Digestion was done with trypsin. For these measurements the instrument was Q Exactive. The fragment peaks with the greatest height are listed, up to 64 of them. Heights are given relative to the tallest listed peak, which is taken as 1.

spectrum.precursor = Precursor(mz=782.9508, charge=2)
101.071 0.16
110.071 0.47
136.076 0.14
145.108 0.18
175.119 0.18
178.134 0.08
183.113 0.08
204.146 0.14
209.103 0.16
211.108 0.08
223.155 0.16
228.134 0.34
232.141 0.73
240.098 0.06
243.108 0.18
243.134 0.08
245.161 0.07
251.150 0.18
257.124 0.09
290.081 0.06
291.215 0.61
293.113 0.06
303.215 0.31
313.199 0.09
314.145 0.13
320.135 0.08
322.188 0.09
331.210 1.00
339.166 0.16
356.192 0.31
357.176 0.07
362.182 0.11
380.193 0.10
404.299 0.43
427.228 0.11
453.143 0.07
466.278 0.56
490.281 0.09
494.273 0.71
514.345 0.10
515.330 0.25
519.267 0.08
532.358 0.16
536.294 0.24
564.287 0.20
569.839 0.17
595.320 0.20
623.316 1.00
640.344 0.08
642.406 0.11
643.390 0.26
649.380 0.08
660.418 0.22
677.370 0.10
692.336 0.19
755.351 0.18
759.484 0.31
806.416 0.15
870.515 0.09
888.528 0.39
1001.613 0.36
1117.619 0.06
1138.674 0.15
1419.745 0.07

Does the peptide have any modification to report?
Yes, list an iTRAQ 4-plex tag on K12.

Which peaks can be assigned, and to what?
291.215 (y1 +K[iTRAQ4plex]), 404.299 (y2 +L), 532.358 (y3 +Q), 660.418 (y4 +Q), 759.484 (y5 +V), 888.528 (y6 +E), 1001.613 (y7 +L), 1138.674 (y8 +H), 569.839 (y8++), 228.134 (b2 +LN), 356.192 (b3 +Q), 427.228 (b4 +A), 564.287 (b5 +H), 677.370 (b6 +L), 806.416 (b7 +E), 514.345 (y3-H2O), 515.330 (y3-NH3), 642.406 (y4-H2O), 643.390 (y4-NH3), 870.515 (y6-H2O), 211.108 (b2-NH3), 339.166 (b3-NH3), 536.294 (a5), 649.380 (a6), 314.145 (internal NQA), 322.188 (internal AHL), 357.176 (internal EVQ), 362.182 (internal HLE-H2O), 380.193 (internal HLE), 101.071 (immonium Q), 110.071 (immonium H), 145.108 (intact tag)

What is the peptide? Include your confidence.
- LNQAHLEVQQLK[iTRAQ4plex]: 99%

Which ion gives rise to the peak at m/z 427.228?
Assignment for m/z 427.228: b4, i.e. the first 4 residues (LNQA), charge 1+.

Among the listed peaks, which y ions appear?
y1, y2, y3, y4, y5, y6, y7 and y8.

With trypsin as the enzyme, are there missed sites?
Missed cleavages: none.